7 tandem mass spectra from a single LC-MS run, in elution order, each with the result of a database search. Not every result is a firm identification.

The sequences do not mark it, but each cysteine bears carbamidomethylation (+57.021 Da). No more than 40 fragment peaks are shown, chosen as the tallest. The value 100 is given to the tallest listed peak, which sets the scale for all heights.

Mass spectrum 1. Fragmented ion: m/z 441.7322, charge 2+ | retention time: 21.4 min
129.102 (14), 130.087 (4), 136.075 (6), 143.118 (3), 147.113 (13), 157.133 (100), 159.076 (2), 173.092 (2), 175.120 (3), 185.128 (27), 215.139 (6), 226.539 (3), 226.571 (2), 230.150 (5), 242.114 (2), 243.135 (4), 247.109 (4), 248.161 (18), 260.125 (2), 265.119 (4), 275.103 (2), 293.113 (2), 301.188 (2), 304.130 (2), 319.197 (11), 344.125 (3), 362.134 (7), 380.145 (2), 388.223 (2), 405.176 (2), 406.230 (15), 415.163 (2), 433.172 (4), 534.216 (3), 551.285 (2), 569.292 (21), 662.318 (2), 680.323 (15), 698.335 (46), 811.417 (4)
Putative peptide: ALEYSATK (confident, 99%)
Modifications: none
Protein: Acetyl-CoA carboxylase, carboxyltransferase component (Subunits alpha and beta) (Ferpe_1626, H9UDU2)
Observed mass: 881.450 Da
Order taken from the database: none
Peak labels:
m/z 129.102: y1-H2O+
m/z 130.087: y1-NH3+
m/z 136.075: imm(Y)
m/z 147.113: y1+
m/z 157.133: a2+
m/z 159.076: SA internal
m/z 173.092: AT internal
m/z 185.128: b2+
m/z 215.139: LE-CO internal
m/z 230.150: y2-H2O+
m/z 242.114: SAT-H2O internal
m/z 243.135: LE internal
m/z 248.161: y2+
m/z 260.125: SAT internal
m/z 265.119: EY-CO internal
m/z 275.103: EY-H2O internal
m/z 293.113: EY internal
m/z 301.188: y3-H2O+
m/z 319.197: y3+
m/z 362.134: EYS-H2O internal
m/z 380.145: EYS internal
m/z 388.223: y4-H2O+
m/z 406.230: y4+
m/z 551.285: y5-H2O+
m/z 569.292: y5+
m/z 680.323: y6-H2O+
m/z 698.335: y6+
m/z 811.417: y7+

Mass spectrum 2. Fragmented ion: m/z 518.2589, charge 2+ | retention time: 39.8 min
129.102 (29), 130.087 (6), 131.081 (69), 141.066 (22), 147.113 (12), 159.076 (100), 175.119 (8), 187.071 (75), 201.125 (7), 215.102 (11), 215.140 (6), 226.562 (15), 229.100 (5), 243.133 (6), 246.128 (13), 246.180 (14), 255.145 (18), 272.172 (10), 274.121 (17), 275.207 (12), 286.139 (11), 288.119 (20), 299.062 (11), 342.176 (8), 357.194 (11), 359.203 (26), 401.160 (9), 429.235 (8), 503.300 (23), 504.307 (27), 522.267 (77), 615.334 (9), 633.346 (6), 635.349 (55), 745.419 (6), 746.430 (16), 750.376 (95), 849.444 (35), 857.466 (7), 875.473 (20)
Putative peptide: GEVDIYSPR (confident, 99%)
Modifications: none
Protein: ABC-type dipeptide transport system, periplasmic component (Ferpe_1837, H9UEE5)
Observed mass: 1034.503 Da
Order taken from the database: G1-E2
Peak labels:
m/z 159.076: a2+
m/z 175.119: y1+
m/z 187.071: b2+
m/z 215.102: VD internal
m/z 255.145: y2-NH3+
m/z 272.172: y2+
m/z 286.139: b3+
m/z 342.176: y3-NH3+
m/z 359.203: y3+
m/z 522.267: y4+
m/z 635.349: y5+
m/z 750.376: y6+
m/z 849.444: y7+

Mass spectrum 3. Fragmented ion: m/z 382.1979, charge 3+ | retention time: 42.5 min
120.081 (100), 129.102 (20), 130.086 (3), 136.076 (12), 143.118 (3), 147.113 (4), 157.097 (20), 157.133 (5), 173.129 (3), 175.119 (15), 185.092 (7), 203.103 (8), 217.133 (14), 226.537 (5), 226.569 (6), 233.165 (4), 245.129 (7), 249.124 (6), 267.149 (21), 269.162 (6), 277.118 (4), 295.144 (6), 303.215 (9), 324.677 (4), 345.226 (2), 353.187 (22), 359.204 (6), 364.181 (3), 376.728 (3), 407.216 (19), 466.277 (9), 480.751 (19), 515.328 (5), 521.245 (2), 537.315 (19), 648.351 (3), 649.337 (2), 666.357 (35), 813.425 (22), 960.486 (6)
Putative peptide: SPFFEAYKR (confident, 99%)
Modifications: none
Protein: Fe-S oxidoreductase (Ferpe_0414, H9UAL1)
Observed mass: 1143.572 Da
Order taken from the database: none
Peak labels:
m/z 120.081: imm(F)
m/z 136.076: imm(Y)
m/z 157.097: a2+
m/z 175.119: y1+
m/z 185.092: b2+
m/z 217.133: PF-CO internal
m/z 245.129: PF internal
m/z 249.124: FE-CO internal
m/z 267.149: FF-CO internal
m/z 269.162: y4++
m/z 277.118: FE internal
m/z 295.144: FF internal
m/z 303.215: y2+
m/z 324.677: y5-H2O++
m/z 353.187: y8+++
m/z 407.216: y6++
m/z 466.277: y3+
m/z 480.751: y7++
m/z 537.315: y4+
m/z 648.351: y5-H2O+
m/z 666.357: y5+
m/z 813.425: y6+
m/z 960.486: y7+

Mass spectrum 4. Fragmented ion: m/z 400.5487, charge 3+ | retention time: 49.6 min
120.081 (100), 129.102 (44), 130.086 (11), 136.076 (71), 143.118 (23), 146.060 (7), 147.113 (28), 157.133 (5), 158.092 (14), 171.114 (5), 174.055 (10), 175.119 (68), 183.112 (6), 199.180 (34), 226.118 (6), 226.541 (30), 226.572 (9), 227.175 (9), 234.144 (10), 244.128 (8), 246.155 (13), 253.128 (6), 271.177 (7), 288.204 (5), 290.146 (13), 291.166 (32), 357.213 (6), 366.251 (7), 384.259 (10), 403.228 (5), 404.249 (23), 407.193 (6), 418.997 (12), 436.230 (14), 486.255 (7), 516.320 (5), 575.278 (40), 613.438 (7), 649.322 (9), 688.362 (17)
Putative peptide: KDIEYFLGSK (confident, 99%)
Modifications: none
Protein: GTPase Era (era, H9UA40)
Observed mass: 1198.624 Da
Order taken from the database: K1-D2
Peak labels:
m/z 120.081: imm(F)
m/z 129.102: y1-H2O+
m/z 130.086: y1-NH3+
m/z 136.076: imm(Y)
m/z 143.118: LG-CO internal
m/z 147.113: y1+
m/z 171.114: LG internal
m/z 226.118: b2-H2O+
m/z 234.144: y2+
m/z 244.128: b2+
m/z 291.166: y3+
m/z 357.213: b3+
m/z 404.249: y4+
m/z 486.255: b4+
m/z 649.322: b5+

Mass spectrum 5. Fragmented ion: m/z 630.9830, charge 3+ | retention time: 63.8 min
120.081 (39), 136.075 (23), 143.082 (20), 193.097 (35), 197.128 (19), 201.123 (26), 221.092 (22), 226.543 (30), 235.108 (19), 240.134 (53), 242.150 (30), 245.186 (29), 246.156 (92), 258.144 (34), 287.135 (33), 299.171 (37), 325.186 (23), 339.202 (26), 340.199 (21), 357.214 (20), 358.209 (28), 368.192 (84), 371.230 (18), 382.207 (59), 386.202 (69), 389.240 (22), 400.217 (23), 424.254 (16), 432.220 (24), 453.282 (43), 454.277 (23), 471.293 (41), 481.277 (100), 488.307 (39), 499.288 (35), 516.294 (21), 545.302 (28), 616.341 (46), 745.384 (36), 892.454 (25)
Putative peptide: GYAAHEKEIFEAIADAR (fairly confident, 90%)
Modifications: none
Protein: LemA family protein (Ferpe_1970, H9UES5)
Observed mass: 1889.927 Da
Order taken from the database: G1-Y2, A3-I9, A14-D15, A16-R17
Peak labels:
m/z 120.081: imm(F)
m/z 136.075: imm(Y)
m/z 193.097: a2+
m/z 221.092: b2+
m/z 246.156: y2+
m/z 371.230: KEI internal
m/z 432.220: y4+
m/z 545.302: y5+
m/z 616.341: y6+
m/z 745.384: y7+
m/z 892.454: y8+

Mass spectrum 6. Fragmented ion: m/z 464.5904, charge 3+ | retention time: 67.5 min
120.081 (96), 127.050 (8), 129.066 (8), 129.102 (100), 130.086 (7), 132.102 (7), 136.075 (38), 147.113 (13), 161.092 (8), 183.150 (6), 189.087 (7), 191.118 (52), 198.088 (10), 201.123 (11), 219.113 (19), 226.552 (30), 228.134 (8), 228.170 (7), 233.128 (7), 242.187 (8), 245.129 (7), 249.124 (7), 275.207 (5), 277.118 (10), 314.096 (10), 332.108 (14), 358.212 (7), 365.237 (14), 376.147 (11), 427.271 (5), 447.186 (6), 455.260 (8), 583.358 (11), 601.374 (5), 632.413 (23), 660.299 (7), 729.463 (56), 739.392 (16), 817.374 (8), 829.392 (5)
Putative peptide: AFESDIPPFLKK (fairly confident, 90%)
Modifications: none
Protein: 2-C-methyl-D-erythritol 2,4-cyclodiphosphate synthase (ispF, H9U9N6)
Observed mass: 1390.749 Da
Order taken from the database: A1-F2, E3-I6, P8-L10
Peak labels:
m/z 120.081: imm(F)
m/z 129.102: y1-H2O+
m/z 130.086: y1-NH3+
m/z 147.113: y1+
m/z 191.118: a2+
m/z 219.113: b2+
m/z 242.187: LK internal
m/z 245.129: PF internal
m/z 249.124: FE-CO internal
m/z 275.207: y2+
m/z 277.118: FE internal
m/z 314.096: ESD-H2O internal
m/z 332.108: ESD internal
m/z 358.212: PFL internal
m/z 365.237: y6++
m/z 583.358: PPFLK internal
m/z 632.413: y5+
m/z 729.463: y6+

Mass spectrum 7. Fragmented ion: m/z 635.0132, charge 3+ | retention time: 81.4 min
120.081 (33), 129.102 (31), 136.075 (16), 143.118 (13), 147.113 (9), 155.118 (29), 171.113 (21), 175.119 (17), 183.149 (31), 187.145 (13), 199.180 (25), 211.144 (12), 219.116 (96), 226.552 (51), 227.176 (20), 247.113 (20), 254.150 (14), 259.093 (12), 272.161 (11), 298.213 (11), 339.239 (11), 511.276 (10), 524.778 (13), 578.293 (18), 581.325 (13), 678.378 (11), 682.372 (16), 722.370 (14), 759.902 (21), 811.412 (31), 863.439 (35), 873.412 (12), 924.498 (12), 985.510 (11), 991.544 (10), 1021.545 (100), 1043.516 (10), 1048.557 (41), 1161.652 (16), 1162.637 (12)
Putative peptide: LGTIEEVIGKGQDFLQR (leaning, 75%); or IGTIEEVLGKGQDFLQR (doubtful, 25%)
The I/L forms fit the peaks equally well.
Observed mass: 1902.018 Da
Peak labels (top candidate):
m/z 120.081: imm(F)
m/z 143.118: a2+
m/z 171.113: b2+
m/z 175.119: y1+
m/z 254.150: b3-H2O+
m/z 272.161: b3+
m/z 524.778: y9++
m/z 581.325: y10++
m/z 759.902: y13++
m/z 863.439: y7+
m/z 991.544: y8+
m/z 1048.557: y9+
m/z 1161.652: y10+
Looks chimeric with: M[Oxidation]VPIEFVFNR [z=2] - b2+ 247.113, y5+ 682.372, y6+ 811.412, y7+ 924.498, y8+ 1021.545

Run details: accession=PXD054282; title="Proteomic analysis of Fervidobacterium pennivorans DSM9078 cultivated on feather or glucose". The sample under study is from Fervidobacterium pennivorans DSM 9078. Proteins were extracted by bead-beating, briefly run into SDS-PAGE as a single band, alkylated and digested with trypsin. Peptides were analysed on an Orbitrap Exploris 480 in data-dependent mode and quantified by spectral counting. The sample: strain: DSM 9078; genome: CP003260. The proteins had been digested by trypsin. Instrument for these spectra: Orbitrap Exploris 480.